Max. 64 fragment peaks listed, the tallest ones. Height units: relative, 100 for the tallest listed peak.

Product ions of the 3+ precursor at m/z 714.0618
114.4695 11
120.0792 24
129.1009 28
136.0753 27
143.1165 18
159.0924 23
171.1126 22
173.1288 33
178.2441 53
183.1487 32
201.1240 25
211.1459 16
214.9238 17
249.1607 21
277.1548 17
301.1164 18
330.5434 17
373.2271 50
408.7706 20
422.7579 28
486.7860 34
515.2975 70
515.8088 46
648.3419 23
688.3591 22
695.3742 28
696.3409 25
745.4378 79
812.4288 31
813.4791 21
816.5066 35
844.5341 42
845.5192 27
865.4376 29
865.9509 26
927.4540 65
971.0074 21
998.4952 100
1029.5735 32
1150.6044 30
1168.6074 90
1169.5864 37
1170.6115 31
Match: HRPIALGVQGLADTFM(+31.99)LLR - 0.40; none of these - 0.60
Matched peaks: 812.4288 (y6), 927.4540 (y7), 998.4952 (y8), 1168.6074 (y10), 745.4378 (b7), 373.2271 (b7++), 422.7579 (b8++), 486.7860 (b9++), 1029.5735 (b10), 515.2975 (b10++), 143.1165 (LG-CO internal), 171.1126 (LG internal), 120.0792 (imm(F))

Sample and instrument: Recorded for this sample: organism: Saccharomyces cerevisiae. Protein cleavage by trypsin. Peptide fragmentation: HCD.